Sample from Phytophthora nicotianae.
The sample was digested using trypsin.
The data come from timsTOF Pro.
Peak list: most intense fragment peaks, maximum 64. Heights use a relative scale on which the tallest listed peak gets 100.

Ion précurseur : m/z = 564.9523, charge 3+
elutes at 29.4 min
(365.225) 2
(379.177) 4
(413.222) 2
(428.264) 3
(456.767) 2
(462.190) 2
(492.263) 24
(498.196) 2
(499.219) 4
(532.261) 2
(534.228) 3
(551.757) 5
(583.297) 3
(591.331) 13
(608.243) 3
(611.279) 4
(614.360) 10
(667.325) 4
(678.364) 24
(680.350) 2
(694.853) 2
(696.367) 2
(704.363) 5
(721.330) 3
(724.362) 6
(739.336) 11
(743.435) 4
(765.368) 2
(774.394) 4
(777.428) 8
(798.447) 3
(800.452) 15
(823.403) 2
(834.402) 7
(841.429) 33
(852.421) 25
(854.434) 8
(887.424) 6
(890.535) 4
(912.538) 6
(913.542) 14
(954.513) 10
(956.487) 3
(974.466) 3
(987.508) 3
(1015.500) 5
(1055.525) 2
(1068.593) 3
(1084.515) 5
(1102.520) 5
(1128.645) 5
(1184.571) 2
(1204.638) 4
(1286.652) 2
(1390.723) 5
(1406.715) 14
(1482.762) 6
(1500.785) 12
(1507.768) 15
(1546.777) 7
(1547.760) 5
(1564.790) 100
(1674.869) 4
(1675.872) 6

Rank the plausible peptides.
- GAGTSDHLLYSVLM[Oxidation]GR, probability 0.99

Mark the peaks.
379.18 → y(3)
428.26 → y(4)-CH4SO
492.26 → y(4)
551.76 → b(11)++
591.33 → y(5)
608.24 → b(7)-H2O
678.36 → y(6)
694.85 → y(12)-H2O++
721.33 → b(8)-H2O
739.34 → b(8)
777.43 → y(7)-CH4SO
841.43 → y(7)
852.42 → b(9)
954.51 → y(8)
1015.50 → b(10)
1084.52 → b(11)-H2O
1102.52 → b(11)
1406.72 → y(12)
1500.79 → y(14)-CH4SO
1507.77 → y(13)
1546.78 → y(14)-H2O
1547.76 → y(14)-NH3
1564.79 → y(14)

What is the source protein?
Annexin (Annexin) Family (AM587_10009656, A0A0W8CHU2), residues 109 to 124; the same sequence is also encoded elsewhere (other genes: 2).